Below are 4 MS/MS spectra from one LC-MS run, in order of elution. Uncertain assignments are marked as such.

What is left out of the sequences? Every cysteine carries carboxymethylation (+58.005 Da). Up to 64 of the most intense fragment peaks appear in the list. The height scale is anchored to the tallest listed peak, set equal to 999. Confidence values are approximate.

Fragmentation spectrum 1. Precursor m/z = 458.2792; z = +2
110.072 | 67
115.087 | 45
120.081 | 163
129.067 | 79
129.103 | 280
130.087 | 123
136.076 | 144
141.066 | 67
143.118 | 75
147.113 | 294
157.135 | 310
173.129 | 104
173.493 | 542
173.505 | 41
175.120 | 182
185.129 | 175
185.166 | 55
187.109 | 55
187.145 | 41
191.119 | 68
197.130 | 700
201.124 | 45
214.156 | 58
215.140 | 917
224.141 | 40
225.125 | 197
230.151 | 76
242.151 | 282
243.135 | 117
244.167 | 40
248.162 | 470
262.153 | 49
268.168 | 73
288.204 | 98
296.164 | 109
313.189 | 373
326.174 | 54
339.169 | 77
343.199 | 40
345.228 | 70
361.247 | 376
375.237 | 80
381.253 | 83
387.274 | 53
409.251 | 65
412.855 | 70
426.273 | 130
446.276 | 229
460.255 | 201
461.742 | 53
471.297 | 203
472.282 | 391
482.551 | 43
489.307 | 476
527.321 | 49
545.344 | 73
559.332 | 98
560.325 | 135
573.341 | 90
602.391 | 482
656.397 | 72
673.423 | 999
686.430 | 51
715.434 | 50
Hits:
* ELALQITK (strong, 95%)
Matched intensity: 62% | Protein: Probable ATP-dependent RNA helicase DDX46 (DDX46, Q7L014) | Protein positions: 456-463 | Order taken from the database: E1-L2
Peak labels: [(673.423, "y6+"), (215.140, "a2+"), (602.391, "y5+"), (489.307, "y4+"), (248.162, "y2+"), (472.282, "y4-NH3+"), (361.247, "y3+"), (313.189, "int ALQ"), (157.135, "int LA-CO"), (147.113, "y1+"), (242.151, "int LQ"), (129.103, "y1-H2O+"), (471.297, "y4-H2O+"), (225.125, "b2-H2O+"), (185.129, "int LA"), (426.273, "int LALQ"), (130.087, "y1-NH3+"), (243.135, "b2+"), (296.164, "b3-H2O+"), (230.151, "y2-H2O+"), (656.397, "y6-NH3+"), (409.251, "b4-H2O+"), (214.156, "int LQ-CO"), (343.199, "int QIT")]

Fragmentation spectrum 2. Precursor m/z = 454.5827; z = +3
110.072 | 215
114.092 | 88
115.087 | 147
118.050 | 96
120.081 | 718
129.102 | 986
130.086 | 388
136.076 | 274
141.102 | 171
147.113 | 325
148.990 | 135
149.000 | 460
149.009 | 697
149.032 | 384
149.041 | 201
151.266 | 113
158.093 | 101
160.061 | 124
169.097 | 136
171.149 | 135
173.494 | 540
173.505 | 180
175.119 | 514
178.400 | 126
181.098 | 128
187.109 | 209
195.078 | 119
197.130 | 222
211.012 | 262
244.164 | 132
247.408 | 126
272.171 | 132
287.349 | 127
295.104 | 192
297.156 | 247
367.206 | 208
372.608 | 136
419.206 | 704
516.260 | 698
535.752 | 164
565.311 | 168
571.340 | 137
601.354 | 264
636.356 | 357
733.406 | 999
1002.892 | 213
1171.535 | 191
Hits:
* RFDPIPAQYVR (strong, 95%)
Matched intensity: 37% | Protein: Neuropilin-2 (NRP2, O60462) | Protein positions: 562-572 | Order taken from the database: R1-D3, Q8-V10
Peak labels: [(733.406, "y6+"), (120.081, "imm F"), (419.206, "b3+"), (516.260, "b4+"), (175.119, "y1+"), (636.356, "y5+"), (136.076, "imm Y"), (297.156, "int PAQ"), (367.206, "y6++"), (565.311, "y4+"), (158.093, "y1-NH3+")]

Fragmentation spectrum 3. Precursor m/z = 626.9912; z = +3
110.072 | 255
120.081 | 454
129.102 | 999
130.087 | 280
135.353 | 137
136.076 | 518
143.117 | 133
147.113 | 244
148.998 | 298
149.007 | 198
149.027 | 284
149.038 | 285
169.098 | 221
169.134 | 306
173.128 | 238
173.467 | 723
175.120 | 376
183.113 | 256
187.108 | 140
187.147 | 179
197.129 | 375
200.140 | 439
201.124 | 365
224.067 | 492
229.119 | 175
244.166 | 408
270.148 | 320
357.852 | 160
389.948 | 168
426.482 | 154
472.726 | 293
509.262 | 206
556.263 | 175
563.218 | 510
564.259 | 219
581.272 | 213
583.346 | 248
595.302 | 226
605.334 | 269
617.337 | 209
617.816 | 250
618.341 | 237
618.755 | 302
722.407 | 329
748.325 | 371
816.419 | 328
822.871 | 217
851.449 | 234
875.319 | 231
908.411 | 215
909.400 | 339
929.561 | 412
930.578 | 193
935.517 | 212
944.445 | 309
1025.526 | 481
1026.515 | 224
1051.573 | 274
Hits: none found

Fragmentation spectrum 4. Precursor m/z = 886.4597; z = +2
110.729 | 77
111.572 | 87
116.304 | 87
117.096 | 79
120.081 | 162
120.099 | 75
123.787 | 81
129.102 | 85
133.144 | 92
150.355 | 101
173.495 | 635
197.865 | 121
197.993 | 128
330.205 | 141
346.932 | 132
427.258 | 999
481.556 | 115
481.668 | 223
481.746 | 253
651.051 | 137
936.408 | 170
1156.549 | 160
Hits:
* GAAPESSLITFEAAPPTL (weak, 60%)
* another sequence or form (weak, 40%)
Peak labels: [(427.258, "y4+"), (120.081, "imm F"), (330.205, "y3+")]

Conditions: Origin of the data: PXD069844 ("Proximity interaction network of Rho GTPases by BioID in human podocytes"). Sample organism: Homo sapiens. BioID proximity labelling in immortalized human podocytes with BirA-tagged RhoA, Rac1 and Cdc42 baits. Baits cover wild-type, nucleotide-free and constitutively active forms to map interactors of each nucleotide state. The sample: material: immortalized podocytes, streptavidin pulldown; treatment: BioID bait Cdc42; genotype: wild type. The protein sample was treated with trypsin for digestion. Acquisition was done on Orbitrap Fusion.